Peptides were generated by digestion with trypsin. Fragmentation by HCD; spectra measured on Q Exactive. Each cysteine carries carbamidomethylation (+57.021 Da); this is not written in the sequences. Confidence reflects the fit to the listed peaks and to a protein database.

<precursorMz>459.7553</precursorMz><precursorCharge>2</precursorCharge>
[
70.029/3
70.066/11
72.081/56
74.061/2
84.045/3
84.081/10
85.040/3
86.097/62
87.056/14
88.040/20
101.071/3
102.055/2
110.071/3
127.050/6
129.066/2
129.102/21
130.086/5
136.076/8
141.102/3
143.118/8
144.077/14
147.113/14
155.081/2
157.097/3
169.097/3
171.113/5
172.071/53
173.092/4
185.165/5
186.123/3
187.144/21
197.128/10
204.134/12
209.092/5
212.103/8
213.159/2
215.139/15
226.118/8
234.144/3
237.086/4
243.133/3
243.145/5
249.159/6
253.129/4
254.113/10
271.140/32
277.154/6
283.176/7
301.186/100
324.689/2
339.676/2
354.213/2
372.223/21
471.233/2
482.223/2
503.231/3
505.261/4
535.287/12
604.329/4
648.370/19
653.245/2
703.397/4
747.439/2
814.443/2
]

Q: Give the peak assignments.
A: 301.186 -> y3+, 86.097 -> Imm-L/I, 72.081 -> Imm-V, 172.071 -> b2+, 271.140 -> b3+, 372.223 -> y4+, 129.102 -> y1-H2O+, 648.370 -> y6+, 147.113 -> y1+, 87.056 -> a1+, 144.077 -> a2+, 535.287 -> y5+, 204.134 -> y2+, 70.066 -> Imm-P, 254.113 -> b3-NH3+, 84.081 -> Imm-K-NH3, 136.076 -> Imm-Y, 226.118 -> internal-APG, 283.176 -> y3-H2O+, 249.159 -> internal-LY-CO, 277.154 -> internal-LY, 130.086 -> y1-NH3+, 185.165 -> internal-VL-CO, 243.145 -> a3+, 253.129 -> b3-H2O+, 157.097 -> internal-GV, 186.123 -> y2-H2O+, 141.102 -> internal-AP-CO, 169.097 -> internal-AP, 213.159 -> internal-VL, 155.081 -> internal-PG, 324.689 -> y6++, 354.213 -> y4-H2O+, 747.439 -> y7+

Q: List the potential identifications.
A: NGVLYAPGK
Probability: 99%
Lower-ranked matches: none found

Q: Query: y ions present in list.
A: y1, y2, y3, y4, y5, y6 and y7.